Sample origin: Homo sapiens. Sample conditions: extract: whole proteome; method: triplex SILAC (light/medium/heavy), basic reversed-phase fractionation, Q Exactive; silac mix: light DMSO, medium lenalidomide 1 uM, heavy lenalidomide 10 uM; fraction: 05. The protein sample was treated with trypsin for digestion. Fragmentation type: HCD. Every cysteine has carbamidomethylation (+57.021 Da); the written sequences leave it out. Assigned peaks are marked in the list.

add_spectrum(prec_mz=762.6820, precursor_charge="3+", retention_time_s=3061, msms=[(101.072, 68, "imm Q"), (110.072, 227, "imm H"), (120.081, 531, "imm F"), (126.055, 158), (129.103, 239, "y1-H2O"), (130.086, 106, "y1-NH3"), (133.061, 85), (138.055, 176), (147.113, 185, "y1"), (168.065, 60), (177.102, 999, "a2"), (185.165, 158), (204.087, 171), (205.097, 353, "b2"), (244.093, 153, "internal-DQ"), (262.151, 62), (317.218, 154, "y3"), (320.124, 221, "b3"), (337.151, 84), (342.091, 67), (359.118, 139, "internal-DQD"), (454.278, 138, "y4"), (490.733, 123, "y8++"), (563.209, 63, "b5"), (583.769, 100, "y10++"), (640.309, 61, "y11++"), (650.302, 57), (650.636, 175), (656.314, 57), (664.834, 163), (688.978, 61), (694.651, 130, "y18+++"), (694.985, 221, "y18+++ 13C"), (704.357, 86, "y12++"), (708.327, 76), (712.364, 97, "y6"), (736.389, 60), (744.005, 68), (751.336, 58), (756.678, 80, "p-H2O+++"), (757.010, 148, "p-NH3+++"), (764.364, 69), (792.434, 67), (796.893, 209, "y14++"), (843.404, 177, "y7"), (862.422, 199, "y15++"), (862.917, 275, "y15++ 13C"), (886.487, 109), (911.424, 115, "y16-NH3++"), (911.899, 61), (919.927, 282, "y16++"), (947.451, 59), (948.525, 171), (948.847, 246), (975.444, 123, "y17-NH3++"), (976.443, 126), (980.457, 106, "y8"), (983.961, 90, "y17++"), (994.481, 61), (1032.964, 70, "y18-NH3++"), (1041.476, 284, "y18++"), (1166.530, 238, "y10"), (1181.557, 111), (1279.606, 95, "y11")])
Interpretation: GFDQDMANKIGEHMEEHGIK
Confidence: 99%
PTMs: none | Formula: C96H148N28O33S2 | Calculated monoisotopic mass: 2285.0205 Da | Explained intensity: 71% | Protein match: Thioredoxin reductase 1, cytoplasmic (TXNRD1, Q16881) | Protein's organism: Homo sapiens | Stretches of unproven order: G1-F2, A7-N8, G11-E12, G18-I19